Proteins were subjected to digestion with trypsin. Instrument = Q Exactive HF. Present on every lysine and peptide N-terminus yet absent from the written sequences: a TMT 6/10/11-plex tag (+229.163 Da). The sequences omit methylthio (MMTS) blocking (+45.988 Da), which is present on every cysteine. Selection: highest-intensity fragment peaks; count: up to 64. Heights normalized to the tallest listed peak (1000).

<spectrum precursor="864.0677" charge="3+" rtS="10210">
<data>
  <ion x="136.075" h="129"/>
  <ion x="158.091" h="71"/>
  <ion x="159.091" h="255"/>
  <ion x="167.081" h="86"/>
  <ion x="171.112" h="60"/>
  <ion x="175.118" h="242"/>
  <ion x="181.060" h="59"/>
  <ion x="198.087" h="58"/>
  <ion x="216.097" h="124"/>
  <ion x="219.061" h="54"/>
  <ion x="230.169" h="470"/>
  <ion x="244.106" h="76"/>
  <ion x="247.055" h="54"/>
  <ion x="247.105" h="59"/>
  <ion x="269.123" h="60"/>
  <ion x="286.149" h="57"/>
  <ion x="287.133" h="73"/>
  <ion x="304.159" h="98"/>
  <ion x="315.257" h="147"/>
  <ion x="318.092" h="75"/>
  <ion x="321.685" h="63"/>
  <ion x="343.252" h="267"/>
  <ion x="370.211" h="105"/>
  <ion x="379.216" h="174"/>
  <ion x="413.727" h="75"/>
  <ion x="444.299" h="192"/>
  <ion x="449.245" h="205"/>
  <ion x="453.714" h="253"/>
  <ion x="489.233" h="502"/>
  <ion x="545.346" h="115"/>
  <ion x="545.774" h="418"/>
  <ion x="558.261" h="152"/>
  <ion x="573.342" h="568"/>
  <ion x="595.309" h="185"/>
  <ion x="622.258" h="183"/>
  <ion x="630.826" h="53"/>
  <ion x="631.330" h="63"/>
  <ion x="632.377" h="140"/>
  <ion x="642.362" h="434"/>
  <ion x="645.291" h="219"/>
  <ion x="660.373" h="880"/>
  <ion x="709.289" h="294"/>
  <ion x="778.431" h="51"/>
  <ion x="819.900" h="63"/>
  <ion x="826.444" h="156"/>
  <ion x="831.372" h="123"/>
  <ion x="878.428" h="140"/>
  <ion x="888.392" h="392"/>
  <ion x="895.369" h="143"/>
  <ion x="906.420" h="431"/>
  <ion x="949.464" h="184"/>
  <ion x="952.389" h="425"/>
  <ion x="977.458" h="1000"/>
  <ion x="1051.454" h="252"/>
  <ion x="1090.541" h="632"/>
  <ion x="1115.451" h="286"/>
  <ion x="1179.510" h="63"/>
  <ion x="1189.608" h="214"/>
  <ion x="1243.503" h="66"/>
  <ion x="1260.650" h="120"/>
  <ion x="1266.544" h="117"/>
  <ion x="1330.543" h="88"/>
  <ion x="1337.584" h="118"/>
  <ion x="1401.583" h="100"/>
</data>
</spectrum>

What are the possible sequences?
LTESPCALVASQYGWSGNM(+15.99)ER
Probability: 0.99

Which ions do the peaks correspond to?
* 977.458 = b7
* 660.373 = b4
* 1090.541 = b8
* 573.342 = b3
* 230.169 = tag ion
* 642.362 = b4-H2O
* 906.420 = b6
* 952.389 = y8
* 888.392 = y8-CH4SO
* 709.289 = y6
* 1115.451 = y9
* 343.252 = b1
* 159.091 = W immonium
* 1051.454 = y9-CH4SO
* 175.118 = y1
* 645.291 = y6-CH4SO
* 1189.608 = b9
* 444.299 = b2
* 949.464 = a7
* 622.258 = y5
* 558.261 = y5-CH4SO
* 315.257 = a1
* 895.369 = y7
* 632.377 = a4
* 878.428 = a6
* 136.075 = Y immonium
* 216.097 = int. SQ
* 831.372 = y7-CH4SO
* 1260.650 = b10
* 1337.584 = y12-CH4SO
* 1266.544 = y11-CH4SO
* 545.346 = a3
* 1401.583 = y12
* 304.159 = y2
* 1330.543 = y11
* 244.106 = int. GW
* 318.092 = int. PCA
* 287.133 = y2-NH3
* 158.091 = y1-NH3
* 1243.503 = y10
* 1179.510 = y10-CH4SO
* 171.112 = int. VA
* 198.087 = int. SQ-H2O
* 286.149 = y2-H2O
* 247.055 = int. PC
* 219.061 = int. PC-CO

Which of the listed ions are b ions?
b1, b2, b3, b4, b6, b7, b8, b9 and b10.

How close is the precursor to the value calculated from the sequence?
Taking 864.0694 as the calculated m/z, the error equals -2.0 ppm.

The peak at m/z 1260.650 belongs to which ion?
Peak m/z 1260.650 -> b10: the first 10 residues (LTESPCALVA), charge 1+.